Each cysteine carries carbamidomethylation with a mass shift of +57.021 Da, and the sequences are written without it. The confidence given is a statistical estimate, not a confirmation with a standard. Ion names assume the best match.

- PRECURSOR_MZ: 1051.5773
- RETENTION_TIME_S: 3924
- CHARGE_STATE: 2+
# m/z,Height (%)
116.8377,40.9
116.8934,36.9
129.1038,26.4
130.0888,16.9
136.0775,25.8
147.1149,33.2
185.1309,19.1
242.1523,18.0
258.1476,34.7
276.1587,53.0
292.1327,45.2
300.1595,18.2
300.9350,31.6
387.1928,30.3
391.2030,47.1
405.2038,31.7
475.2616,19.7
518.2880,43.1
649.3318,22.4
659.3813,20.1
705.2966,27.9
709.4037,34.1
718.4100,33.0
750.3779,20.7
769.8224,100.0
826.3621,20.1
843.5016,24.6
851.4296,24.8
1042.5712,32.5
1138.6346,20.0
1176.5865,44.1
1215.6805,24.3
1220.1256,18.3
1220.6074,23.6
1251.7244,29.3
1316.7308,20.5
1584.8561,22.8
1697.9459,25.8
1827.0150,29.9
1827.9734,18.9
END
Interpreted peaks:
m/z 147.1149: y1
m/z 276.1587: y2
m/z 405.2038: y3
m/z 518.2880: y4
m/z 649.3318: y5
m/z 750.3779: y6
m/z 851.4296: y7
m/z 242.1523: b3
m/z 1138.6346: b11
m/z 1251.7244: b12
m/z 1584.8561: b15
m/z 1697.9459: b16
m/z 129.1038: y1-H2O
m/z 130.0888: y1-NH3
m/z 258.1476: y2-H2O
m/z 387.1928: y3-H2O
m/z 718.4100: b14-H2O 2+
m/z 1042.5712: precursor-H2O 2+
m/z 185.1309: internal AL
Best candidate: IGALANVVRDEITTMLEEK (almost certain)
Modified residues: none | Theoretical neutral mass: 2101.1089 Da | Matched intensity: 44% | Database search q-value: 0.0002 | Protein: Phenylalanine--tRNA ligase alpha subunit (pheS, A0AAW9K7Y8) | Protein's organism: Carnobacterium maltaromaticum | Precursor neutral mass: 2101.140 Da | Order not fixed by the main ion series: I1-A3, L4-E11
Likely interfering peptide: GAYVISPQAGEKPAGILIATGSEVALAIEAQK [z=3] - b3 292.1327, b4 391.2030, y6 659.3813, y8 843.5016, y12 1215.6805

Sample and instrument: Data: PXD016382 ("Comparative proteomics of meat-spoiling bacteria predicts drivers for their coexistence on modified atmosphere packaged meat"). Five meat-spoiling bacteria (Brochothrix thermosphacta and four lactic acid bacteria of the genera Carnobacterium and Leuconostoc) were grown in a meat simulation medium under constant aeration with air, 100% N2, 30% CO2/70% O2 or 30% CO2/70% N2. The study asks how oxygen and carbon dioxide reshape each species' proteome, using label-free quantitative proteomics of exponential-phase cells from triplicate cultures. Sample conditions: material: bacterial cells; medium: meat simulation medium; time: exponential growth phase. Proteins were cut into peptides with trypsin. The spectra come from Q Exactive HF-X, and fragmentation was by HCD.